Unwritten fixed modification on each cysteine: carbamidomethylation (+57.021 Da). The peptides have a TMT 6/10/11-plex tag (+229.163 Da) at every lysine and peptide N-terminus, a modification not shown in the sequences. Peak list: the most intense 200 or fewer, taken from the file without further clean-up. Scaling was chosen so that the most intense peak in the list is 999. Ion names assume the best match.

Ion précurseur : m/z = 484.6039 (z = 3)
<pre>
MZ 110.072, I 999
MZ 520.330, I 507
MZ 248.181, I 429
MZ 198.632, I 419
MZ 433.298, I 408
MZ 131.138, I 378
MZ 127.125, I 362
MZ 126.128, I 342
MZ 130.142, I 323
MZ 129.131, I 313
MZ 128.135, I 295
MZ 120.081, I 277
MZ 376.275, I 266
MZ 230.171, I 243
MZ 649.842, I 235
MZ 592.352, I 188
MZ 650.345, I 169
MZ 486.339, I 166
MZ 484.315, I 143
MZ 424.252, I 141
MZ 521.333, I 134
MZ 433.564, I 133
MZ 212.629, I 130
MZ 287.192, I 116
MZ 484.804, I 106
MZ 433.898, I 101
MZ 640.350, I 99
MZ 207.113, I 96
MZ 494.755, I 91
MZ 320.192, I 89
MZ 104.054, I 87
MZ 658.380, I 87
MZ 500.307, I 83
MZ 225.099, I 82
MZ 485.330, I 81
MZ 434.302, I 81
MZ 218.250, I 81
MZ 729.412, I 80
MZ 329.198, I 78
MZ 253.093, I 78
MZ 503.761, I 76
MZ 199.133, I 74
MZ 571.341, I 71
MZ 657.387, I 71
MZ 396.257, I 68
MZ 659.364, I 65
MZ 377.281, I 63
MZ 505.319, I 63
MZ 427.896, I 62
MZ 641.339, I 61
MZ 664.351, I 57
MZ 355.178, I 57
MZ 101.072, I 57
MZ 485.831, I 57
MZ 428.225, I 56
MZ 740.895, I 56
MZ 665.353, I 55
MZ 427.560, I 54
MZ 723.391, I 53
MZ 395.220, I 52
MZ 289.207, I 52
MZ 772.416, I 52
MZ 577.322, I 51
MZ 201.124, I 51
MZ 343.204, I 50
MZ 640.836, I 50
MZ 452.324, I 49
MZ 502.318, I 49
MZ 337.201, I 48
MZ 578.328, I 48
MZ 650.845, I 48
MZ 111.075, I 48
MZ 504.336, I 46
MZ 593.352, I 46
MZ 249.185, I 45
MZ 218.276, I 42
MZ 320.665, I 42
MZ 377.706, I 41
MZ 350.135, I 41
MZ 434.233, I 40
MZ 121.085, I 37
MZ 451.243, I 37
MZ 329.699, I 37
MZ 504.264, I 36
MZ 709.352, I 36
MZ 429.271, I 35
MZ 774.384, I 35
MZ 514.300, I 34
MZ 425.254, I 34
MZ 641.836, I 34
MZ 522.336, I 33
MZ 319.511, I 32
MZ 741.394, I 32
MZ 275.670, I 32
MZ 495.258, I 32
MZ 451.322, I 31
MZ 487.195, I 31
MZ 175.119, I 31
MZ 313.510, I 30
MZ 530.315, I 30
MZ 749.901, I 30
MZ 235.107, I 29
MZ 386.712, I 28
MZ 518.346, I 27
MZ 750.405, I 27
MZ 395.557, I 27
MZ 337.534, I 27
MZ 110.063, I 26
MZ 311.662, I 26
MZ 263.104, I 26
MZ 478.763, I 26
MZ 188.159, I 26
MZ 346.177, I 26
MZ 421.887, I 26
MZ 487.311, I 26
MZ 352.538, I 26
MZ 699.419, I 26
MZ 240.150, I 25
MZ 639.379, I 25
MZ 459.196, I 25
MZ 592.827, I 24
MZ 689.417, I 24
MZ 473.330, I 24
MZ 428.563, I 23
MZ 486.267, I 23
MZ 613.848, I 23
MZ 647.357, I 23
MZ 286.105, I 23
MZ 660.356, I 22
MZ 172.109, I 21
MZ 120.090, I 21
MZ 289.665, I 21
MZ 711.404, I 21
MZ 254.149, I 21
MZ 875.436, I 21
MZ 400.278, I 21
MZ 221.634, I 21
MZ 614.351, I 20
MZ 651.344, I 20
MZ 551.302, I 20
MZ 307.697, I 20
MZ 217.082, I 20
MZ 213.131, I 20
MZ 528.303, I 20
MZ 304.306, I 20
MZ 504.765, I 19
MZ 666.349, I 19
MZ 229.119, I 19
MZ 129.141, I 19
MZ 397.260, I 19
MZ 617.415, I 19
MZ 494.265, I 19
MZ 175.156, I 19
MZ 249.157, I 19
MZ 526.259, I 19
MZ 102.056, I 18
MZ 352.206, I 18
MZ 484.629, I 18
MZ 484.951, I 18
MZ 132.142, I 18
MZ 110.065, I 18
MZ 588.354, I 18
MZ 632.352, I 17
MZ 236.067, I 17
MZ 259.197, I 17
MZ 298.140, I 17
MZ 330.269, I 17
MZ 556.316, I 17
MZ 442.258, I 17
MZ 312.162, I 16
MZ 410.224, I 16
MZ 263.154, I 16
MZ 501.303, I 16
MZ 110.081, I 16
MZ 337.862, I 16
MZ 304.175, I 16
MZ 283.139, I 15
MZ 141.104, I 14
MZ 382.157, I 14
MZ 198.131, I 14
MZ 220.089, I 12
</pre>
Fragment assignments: 131.138 reporter ion, 127.125 reporter ion, 126.128 reporter ion, 130.142 reporter ion, 129.131 reporter ion, 128.135 reporter ion, 376.275 y1, 230.171 whole tag, 592.352 y3, 104.054 imm M, 658.380 b6, 500.307 b4, 729.412 b7, 503.761 y8-NH3^2, 571.341 b5, 377.281 y1 M+1, 505.319 y2, 723.391 y4, 593.352 y3 M+1, 504.264 y8-NH3^2 M+1, 429.271 b3, 487.311 y2-H2O, 711.404 b7-H2O, 504.765 y8-NH3^2 M+2, 129.141 reporter ion, 102.056 imm E, 132.142 reporter ion M+1
Candidates:
1. AGAAASAMSEK (90%)
Molecular formula: C55[13C]8H108N14[15N]2O20S | Precursor mass error: +3.0 ppm | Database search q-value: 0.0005 | Precursor neutral mass: 1450.790 Da | Residues whose order the peaks leave open: A1-A3

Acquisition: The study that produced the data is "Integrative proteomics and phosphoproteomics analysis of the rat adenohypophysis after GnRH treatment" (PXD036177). Sampled organism(s): Rattus norvegicus. Conditions of this sample: material: adenohypophysis; multiplexed conditions: negative control and GnRH (gonadorelin) treated. The proteins underwent trypsin digestion. Tandem mass spectra were obtained on Q Exactive HF by means of HCD fragmentation.